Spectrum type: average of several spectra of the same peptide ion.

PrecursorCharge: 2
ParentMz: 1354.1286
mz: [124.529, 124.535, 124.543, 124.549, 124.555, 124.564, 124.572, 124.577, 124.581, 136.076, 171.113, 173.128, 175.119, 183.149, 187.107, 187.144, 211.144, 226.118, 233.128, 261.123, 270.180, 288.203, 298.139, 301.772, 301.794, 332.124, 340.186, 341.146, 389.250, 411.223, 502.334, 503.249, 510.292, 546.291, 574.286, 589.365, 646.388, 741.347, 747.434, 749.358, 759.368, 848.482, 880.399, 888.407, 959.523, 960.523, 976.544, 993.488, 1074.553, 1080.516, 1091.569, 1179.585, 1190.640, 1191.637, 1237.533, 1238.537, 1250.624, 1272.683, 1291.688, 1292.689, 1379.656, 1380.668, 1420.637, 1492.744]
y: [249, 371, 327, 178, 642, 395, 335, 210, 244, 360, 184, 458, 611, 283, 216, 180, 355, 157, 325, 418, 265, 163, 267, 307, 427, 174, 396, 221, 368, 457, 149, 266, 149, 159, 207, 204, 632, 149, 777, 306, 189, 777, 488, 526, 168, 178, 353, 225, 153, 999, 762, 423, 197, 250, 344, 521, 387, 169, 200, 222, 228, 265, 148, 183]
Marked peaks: 175.119 [y1 +R], 288.203 [y2 +L], 389.250 [y3 +T], 502.334 [y4 +I], 589.365 [y5 +S], 646.388 [y6 +G], 747.434 [y7 +T], 848.482 [y8 +T], 976.544 [y9 +Q], 1091.569 [y10 +D], 1190.640 [y11 +V], 1291.688 [y12 +T], 759.368 [b7], 888.407 [b8 +E], 959.523 [y9-NH3], 341.146 [internal PQD], 960.523 [y9-NH3 M+1], 1191.637 [y11 M+1], 1292.689 [y12 M+1]
First choice: FPQDGTLEFS(ph)DVTVDQTTGSITLR (0.80) / FPQDGTLEFSDVT(ph)VDQTTGSITLR (0.20)
Protein match: Multidrug efflux pump subunit AcrA (acrA, P0AE06)
Protein positions: 254-277
Organism: Escherichia coli

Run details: The sample was obtained from Escherichia coli. The experiment used HCD for fragmentation.